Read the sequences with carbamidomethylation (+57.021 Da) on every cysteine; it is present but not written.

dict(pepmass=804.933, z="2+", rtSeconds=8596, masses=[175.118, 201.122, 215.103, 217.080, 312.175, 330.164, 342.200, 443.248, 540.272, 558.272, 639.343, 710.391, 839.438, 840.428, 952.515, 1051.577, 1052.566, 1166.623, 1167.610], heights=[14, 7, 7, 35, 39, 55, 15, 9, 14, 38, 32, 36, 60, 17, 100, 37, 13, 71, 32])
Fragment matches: 175.12 is y1 +R, 312.18 is y2 +H, 710.39 is y6, 839.44 is y7 +E, 952.52 is y8 +L, 1051.58 is y9 +V, 217.08 is b2 +TD, 330.16 is b3 +L, 443.25 is b4 +L, 558.27 is b5 +D, 215.10 is int DV, 342.20 is int DLL
Leading candidate: TDLLDVLEAVVEHR [0.50]; else TDLLDVIEAVVEHR [0.50]

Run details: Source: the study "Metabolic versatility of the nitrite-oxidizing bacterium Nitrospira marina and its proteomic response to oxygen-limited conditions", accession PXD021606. Taxon: Nitrospira marina Nb-295. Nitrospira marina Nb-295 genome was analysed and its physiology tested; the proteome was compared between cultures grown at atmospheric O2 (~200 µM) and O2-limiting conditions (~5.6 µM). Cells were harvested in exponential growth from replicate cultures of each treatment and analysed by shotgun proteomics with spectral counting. Filtered fixed cells lysed in SDS buffer; tube-gel trypsin digestion with reduction/alkylation; nanoLC C18 160 min gradient on Q Exactive Orbitrap, data-dependent top 15 MS/MS, m/z 380-1580. The sample: strain: Nb-295; material: cells. The protease used was trypsin. Analysis was carried out on Q Exactive.